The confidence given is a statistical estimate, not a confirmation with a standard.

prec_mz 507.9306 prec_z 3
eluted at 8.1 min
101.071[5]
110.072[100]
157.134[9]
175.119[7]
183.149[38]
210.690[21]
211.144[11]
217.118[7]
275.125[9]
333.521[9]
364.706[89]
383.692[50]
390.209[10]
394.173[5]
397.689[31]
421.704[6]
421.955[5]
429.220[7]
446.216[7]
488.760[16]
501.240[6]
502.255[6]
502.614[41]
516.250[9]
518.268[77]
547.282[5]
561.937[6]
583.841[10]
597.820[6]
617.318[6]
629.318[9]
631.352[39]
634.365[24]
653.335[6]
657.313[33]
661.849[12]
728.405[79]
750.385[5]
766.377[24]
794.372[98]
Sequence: GNTRPMHPIQQSR
Probability: 0.99
Chemical formula: C62H104N24O19S | Mass error: +4.6 ppm | Explained intensity: 72% | Bond coverage: 7 of 12 | Protein's organism: Homo sapiens | Precursor neutral mass: 1520.770 Da | Order not shown by the fragments: G1-R4, P5-M6, Q11-S12
Assignments:
101.071[5] imm Q
110.072[100] imm H
157.134[9] n/a
175.119[7] y1
183.149[38] internal PI-28
210.690[21] n/a
211.144[11] internal PI
217.118[7] n/a
275.125[9] n/a
333.521[9] n/a
364.706[89] y6^2
383.692[50] n/a
390.209[10] y3
394.173[5] n/a
397.689[31] b7^2
421.704[6] n/a
421.955[5] n/a
429.220[7] b4
446.216[7] b8^2
488.760[16] n/a
501.240[6] y4-17
502.255[6] precursor-17^3
502.614[41] n/a
516.250[9] n/a
518.268[77] y4
547.282[5] y9^2
561.937[6] n/a
583.841[10] n/a
597.820[6] n/a
617.318[6] n/a
629.318[9] a6
631.352[39] y5
634.365[24] n/a
653.335[6] n/a
657.313[33] b6
661.849[12] n/a
728.405[79] y6
750.385[5] n/a
766.377[24] a7
794.372[98] b7

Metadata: In terms of species, the sample is from Homo sapiens. The sample: strain: U2OS; material: cells; extract: SUMO-modified peptides enriched; method: Q Exactive HF, fractionated; fraction: fraction 6. Peptides were generated by digestion with trypsin. MS2 fragmentation method: HCD.